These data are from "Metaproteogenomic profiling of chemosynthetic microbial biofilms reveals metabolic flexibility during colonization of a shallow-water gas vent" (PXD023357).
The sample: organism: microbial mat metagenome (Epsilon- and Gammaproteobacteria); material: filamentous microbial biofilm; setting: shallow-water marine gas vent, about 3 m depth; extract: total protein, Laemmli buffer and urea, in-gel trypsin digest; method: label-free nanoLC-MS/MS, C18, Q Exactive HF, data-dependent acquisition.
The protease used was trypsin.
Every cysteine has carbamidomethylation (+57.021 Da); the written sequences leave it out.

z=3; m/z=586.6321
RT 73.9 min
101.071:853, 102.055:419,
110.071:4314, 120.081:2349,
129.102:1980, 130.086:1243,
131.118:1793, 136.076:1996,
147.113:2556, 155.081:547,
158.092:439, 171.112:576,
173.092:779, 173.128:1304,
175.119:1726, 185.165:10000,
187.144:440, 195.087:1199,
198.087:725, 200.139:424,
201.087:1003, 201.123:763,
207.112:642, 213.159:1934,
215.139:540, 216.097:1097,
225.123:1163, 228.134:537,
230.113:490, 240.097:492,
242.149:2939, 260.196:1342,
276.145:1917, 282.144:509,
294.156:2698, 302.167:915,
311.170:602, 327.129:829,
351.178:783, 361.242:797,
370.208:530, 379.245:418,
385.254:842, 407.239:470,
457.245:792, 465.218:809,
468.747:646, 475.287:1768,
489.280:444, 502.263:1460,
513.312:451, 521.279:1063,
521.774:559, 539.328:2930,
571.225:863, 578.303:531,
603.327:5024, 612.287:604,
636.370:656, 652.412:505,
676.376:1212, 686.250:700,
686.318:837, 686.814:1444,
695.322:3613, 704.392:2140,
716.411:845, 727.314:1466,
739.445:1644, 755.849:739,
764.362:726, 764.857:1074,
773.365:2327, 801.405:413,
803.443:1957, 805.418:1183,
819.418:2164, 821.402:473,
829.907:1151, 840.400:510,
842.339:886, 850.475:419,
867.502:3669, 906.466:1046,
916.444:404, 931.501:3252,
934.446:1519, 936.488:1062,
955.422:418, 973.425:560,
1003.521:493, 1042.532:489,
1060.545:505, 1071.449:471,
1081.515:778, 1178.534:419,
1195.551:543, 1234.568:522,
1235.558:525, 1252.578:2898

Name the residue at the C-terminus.
Lysine (K).

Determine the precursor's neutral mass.
Taking the proton mass 1.00728 off the m/z and then multiplying by 3 gives 1756.874 Da.

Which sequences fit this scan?
VIGVHGNFDDTQNTLK - 99%

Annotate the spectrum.
147.113 y1
260.196 y2
361.242 y3
475.287 y4
704.392 y6
819.418 y7
934.446 y8
1081.515 y9
1195.551 y10
1252.578 y11
695.322 y12++
773.365 y14++
829.907 y15++
213.159 b2
129.102 y1-H2O
130.086 y1-NH3
801.405 y7-H2O
916.444 y8-H2O
1178.534 y10-NH3
1234.568 y11-H2O
1235.558 y11-NH3
686.318 y12-H2O++
686.814 y12-NH3++
764.362 y14-H2O++
764.857 y14-NH3++
821.402 y15-NH3++
185.165 a2
294.156 internal-GVH
351.178 internal-GVHG
407.239 internal-IGVH
101.071 imm. Q
110.071 imm. H
120.081 imm. F

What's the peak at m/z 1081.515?
The annotation at m/z 1081.515 is y9, which stands for the last 9 residues (FDDTQNTLK), charge 1+.

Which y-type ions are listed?
y1, y2, y3, y4, y6, y7, y8, y9, y10, y11, y12, y14 and y15.